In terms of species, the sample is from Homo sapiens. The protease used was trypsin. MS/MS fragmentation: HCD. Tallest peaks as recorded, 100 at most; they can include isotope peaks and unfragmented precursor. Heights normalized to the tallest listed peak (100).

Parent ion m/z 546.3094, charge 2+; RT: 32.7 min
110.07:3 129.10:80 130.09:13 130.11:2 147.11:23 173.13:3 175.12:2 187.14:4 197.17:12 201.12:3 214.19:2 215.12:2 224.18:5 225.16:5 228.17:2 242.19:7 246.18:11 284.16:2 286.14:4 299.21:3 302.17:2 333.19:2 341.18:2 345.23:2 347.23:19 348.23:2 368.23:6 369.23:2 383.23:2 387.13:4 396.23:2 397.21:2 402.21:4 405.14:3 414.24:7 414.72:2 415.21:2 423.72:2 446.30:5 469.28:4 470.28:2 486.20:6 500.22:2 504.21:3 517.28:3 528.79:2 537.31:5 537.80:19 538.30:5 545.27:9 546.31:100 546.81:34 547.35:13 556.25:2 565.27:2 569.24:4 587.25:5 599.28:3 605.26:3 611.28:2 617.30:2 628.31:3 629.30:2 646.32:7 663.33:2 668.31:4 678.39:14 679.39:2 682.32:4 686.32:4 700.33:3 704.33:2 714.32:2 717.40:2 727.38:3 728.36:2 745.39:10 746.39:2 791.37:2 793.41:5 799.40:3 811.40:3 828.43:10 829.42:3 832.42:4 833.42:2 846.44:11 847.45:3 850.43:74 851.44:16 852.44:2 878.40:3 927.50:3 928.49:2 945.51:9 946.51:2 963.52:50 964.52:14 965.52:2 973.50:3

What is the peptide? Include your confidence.
KLGN[+0.9840]MTVTVK (firm)

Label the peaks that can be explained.
precursor(2+) (546.31), y1-18 (129.10), y8 (850.43), y9 (963.52), precursor(2+) iso1 (546.81), y1 (147.11), y3 (347.23), precursor-17(2+) (537.80), y8 iso1 (851.44), y9 iso1 (964.52), y6 (678.39), y1-17 (130.09), b8 (846.44), y2 (246.18), b8-18 (828.43), b7 (745.39), b9 (945.51), b2 (242.19), b4 (414.24), b6 (646.32), precursor-17(2+) iso1 (538.30), precursor-18(2+) (537.31), b2-18 (224.18), y4 (446.30), y7 (793.41), b2-17 (225.16), int. LGN[+0.9840] (286.14), y8-18 (832.42), int. GN[+0.9840]MT (405.14), b9-18 (927.50), int. TV-28 (173.13), int. TV (201.12), b3 (299.21), b6-18 (628.31), b7-18 (727.38), b8 iso1 (847.45), b8(2+) (423.72), y8 iso2 (852.44), int. TVT-18 (284.16), b9 iso1 (946.51), y6 iso1 (679.39), a7 (717.40), int. TVT (302.17), y7(2+) (397.21), b7 iso1 (746.39), a2 (214.19), y1-18 iso1 (130.11), b8-17(2+) (415.21), b8-18(2+) (414.72), y2-18 (228.17), y9 iso2 (965.52), y3 iso1 (348.23), y8-18 iso1 (833.42), b7-17 (728.36), b6-17 (629.30)

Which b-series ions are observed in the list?
b2, b3, b4, b6, b7, b8 and b9.